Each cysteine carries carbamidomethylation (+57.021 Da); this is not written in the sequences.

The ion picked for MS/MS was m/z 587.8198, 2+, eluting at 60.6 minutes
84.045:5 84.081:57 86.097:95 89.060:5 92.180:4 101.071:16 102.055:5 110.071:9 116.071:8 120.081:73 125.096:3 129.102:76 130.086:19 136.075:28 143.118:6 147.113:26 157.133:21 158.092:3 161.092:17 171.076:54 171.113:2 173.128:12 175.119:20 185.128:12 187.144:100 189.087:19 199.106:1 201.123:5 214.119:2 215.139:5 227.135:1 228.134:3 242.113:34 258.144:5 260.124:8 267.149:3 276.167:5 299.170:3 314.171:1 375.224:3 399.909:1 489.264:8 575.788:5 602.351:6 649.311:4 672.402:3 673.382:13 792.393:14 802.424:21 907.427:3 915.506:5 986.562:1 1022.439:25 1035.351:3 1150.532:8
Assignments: imm. E-H2O (84.045) | imm. K-NH3 (84.081) | imm. L/I (86.097) | imm. E (102.055) | y1-H2O (129.102) | y1-NH3 (130.086) | y1 (147.113) | a2 (161.092) | b2-H2O (171.076) | b2 (189.087) | b3-H2O (242.113) | y2-H2O (258.144) | b3 (260.124) | int ALN (299.170) | int ALE (314.171) | y3 (375.224) | y4 (489.264) | y5 (602.351) | y6 (673.382) | y7 (802.424) | y8 (915.506) | y9 (986.562)
Leading candidate: TSALEALNVEK (0.99)
PTMs: none
Calculated mass: 1173.6241 Da
Matched intensity: 54%
Backbone bonds with an ion: 8 of 10
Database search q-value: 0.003
Measured neutral mass: 1173.625 Da
Specificity: one end was not made by the enzyme
Residues the ladder does not order: T1-S2, V9-E10

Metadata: Material from Arabidopsis thaliana was analysed. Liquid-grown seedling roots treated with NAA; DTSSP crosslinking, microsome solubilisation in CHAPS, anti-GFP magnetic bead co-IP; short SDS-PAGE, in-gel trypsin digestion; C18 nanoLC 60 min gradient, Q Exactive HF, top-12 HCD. The sample: strain: Col-0; material: roots; treatment: naphthyl acetic acid; dose: 5 µM; time: 3 days after treatment (17 days growth); medium: 0.3x Murashige and Skoog, 1% sucrose, liquid; extract: anti-GFP co-immunoprecipitation of crosslinked microsomes. Digestion was done with trypsin.